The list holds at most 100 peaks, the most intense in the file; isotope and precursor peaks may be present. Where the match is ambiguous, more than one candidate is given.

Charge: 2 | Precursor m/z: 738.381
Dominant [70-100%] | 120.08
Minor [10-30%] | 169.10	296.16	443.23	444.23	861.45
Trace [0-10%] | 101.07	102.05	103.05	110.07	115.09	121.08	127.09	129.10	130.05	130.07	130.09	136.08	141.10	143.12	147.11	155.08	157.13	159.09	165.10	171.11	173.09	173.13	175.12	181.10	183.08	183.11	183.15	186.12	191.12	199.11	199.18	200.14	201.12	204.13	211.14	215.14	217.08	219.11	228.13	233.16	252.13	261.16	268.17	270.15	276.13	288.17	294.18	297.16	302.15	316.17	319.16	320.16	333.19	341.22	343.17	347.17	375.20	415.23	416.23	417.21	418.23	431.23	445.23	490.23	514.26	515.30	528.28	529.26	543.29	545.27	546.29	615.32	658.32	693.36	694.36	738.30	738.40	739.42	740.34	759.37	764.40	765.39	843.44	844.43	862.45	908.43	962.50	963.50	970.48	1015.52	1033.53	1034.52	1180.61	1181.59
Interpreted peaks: y1 +K (147.11); y2 +G (204.13); y3 +D (319.16); y4 +V (418.23); y5 +Q (546.29); y6 +F (693.36); y7 +A (764.40); y8 +P (861.45); y8++ (431.23); y9 +T (962.50); y10 +A (1033.53); y11 +F (1180.61); b2 +[Gln->pyro-Glu]-QA (183.08); b3 +I (296.16); b4 +F (443.23); b5 +A (514.26); b6 +T (615.32); y1-H2O (129.10); y1-NH3 (130.09); y2-H2O (186.12); y5-H2O (528.28); y5-NH3 (529.26); y8-H2O (843.44); y8-NH3 (844.43); y10-H2O (1015.52); a2 (155.08); a3 (268.17); a4 (415.23); int(PA-CO) (141.10); int(PA) (169.10); int(TP-CO) (171.11); int(AT) (173.09); int(TP-H2O) (181.10); int(FA-CO) (191.12); int(TP) (199.11); int(QV-CO) (200.14); int(FA) (219.11); int(QV) (228.13); int(IF-CO) (233.16); int(ATP-H2O) (252.13); int(IF) (261.16); int(ATP) (270.15); int(FQ) (276.13); int(FAT-H2O) (302.15); int(PAF) (316.17); int(FAT) (320.16); int(AFQ) (347.17); int(FQV) (375.20); int(PAFQ) (444.23); int(FQVD) (490.23); int(PAFQV) (543.29); int(PAFQVD) (658.32); immonium Q (101.07); immonium F (120.08); immonium F M+1 (121.08); b3 M+1 (297.16); int(PAFQ) M+1 (445.23); y6 M+1 (694.36); y7 M+1 (765.39); y8 M+1 (862.45); y9 M+1 (963.50)
Likeliest peptide: [Gln->pyro-Glu]-QAIFATPAFQVDGK [high, 99%]
Molecular formula: C69H102N16O20 | Theoretical neutral mass: 1474.7456 Da

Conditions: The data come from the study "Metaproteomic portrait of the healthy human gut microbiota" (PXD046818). Sample conditions: organism: human gut metagenome; material: feces; clinical group: healthy. For digestion, trypsin was used. Data were collected with HCD fragmentation on orbitrap.